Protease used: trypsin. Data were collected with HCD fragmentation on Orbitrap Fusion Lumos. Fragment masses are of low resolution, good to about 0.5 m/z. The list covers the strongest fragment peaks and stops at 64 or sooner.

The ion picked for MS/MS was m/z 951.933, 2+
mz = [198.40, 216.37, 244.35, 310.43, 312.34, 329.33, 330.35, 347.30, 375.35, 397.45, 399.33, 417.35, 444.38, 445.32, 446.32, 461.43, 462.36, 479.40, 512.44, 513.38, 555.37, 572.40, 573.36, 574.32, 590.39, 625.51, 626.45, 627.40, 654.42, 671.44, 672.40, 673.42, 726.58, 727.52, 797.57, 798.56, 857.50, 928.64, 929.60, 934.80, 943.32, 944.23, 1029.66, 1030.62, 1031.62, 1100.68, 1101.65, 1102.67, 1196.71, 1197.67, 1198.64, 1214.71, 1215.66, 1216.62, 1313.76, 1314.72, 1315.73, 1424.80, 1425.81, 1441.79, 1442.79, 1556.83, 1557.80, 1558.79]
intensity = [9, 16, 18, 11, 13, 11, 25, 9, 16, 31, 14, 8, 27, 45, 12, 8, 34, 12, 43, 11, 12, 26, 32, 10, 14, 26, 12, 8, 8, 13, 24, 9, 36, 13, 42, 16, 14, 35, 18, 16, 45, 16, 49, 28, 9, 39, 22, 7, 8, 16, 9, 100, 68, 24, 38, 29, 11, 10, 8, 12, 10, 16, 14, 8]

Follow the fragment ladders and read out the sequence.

The precursor sits at m/z 951.933 with charge 2+, so the neutral mass is 1901.851 Da.

Beginning at water plus a proton (19.018), read the y ions from the C-terminus:
y2 310.43: +291.41 = possibly K/Q + Y
y3 397.45: +87.02 = S
y4 512.44: +114.99 = D
y5 625.51: +113.07 = L/I
y6 726.58: +101.07 = T
y7 797.57: +70.99 = A
y8 928.64: +131.07 = M
y9 1029.66: +101.02 = T
y10 1100.68: +71.02 = A
y11 1214.71: +114.03 = N
y12 1313.76: +99.05 = V
y13 1441.79: +128.03 = K/Q
y14 1556.83: +115.04 = D
Subtracting the last y ion from MH+: 346.03 = an open gap

b fragments, read from the N-terminus, starting with one proton (1.007):
b2 216.37: +215.36 = possibly K/Q + S, or N + T
b3 347.30: +130.93 = M
b4 462.36: +115.06 = D
b5 590.39: +128.03 = K/Q

Together the steps give <215.36>MD(K/Q)VNATMATLDS<291.41>, with each open stretch written as its mass. I and L are not distinguished.

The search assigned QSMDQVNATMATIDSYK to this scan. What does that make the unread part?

- QS: calculated 215.091, observed 215.36
- YK: calculated 291.158, observed 291.41
Calculated mass 1901.850 Da; observed 1901.851 Da.

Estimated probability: 0.99
Marked peaks:
310.43 y2
397.45 y3
512.44 y4
625.51 y5
726.58 y6
797.57 y7
928.64 y8
1029.66 y9
1100.68 y10
1214.71 y11
1313.76 y12
1441.79 y13
1556.83 y14
216.37 b2
347.30 b3
462.36 b4
590.39 b5
1196.71 y11-H2O
1424.80 y13-NH3
198.40 b2-H2O
329.33 b3-H2O
330.35 b3-NH3
444.38 b4-H2O
445.32 b4-NH3
572.40 b5-H2O
573.36 b5-NH3
671.44 b6-H2O
672.40 b6-NH3
857.50 b8-NH3
943.32 p-H2O++
446.32 b4-NH3 iso1
513.38 y4 iso1
574.32 b5-NH3 iso1
626.45 y5 iso1
673.42 b6-NH3 iso1
727.52 y6 iso1
798.56 y7 iso1
929.60 y8 iso1
1030.62 y9 iso1
1101.65 y10 iso1
1215.66 y11 iso1
1314.72 y12 iso1
1425.81 y13-NH3 iso1
1442.79 y13 iso1
1557.80 y14 iso1